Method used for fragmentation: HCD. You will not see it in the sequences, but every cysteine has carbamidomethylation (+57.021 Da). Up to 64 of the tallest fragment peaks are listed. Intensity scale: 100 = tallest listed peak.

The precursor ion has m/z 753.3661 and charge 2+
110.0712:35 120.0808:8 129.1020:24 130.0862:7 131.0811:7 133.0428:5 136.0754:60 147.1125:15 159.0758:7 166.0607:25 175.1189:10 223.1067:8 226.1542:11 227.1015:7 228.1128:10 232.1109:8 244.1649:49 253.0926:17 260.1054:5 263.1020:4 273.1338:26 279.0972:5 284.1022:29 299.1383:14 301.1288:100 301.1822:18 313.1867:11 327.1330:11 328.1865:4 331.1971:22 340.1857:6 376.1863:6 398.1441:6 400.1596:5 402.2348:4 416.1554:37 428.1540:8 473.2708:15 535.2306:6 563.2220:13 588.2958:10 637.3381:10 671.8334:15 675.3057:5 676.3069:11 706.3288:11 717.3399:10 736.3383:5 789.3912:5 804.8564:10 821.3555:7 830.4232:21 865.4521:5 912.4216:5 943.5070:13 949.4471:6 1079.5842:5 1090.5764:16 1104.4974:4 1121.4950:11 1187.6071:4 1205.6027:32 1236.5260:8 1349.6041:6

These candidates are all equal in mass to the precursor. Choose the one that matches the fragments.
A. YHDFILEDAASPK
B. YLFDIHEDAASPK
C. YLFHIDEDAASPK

A

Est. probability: 99%
Peak identities: y1+ = 147.11, y2+ = 244.16, y3+ = 331.20, y4+ = 402.23, y5+ = 473.27, y6+ = 588.30, y7+ = 717.34, y8+ = 830.42, y9+ = 943.51, y10+ = 1090.58, y11+ = 1205.60, y12++ = 671.83, b2+ = 301.13, b3+ = 416.16, b4+ = 563.22, b5+ = 676.31, b6+ = 789.39, b9+ = 1104.50, y1-H2O+ = 129.10, y1-NH3+ = 130.09, y2-H2O+ = 226.15, y3-H2O+ = 313.19, b3-H2O+ = 398.14, a2+ = 273.13, a4+ = 535.23, internal AS-CO = 131.08, internal AS = 159.08, internal HD = 253.09, internal DF = 263.10, internal DFI = 376.19, internal HDF = 400.16, H immonium = 110.07, F immonium = 120.08, Y immonium = 136.08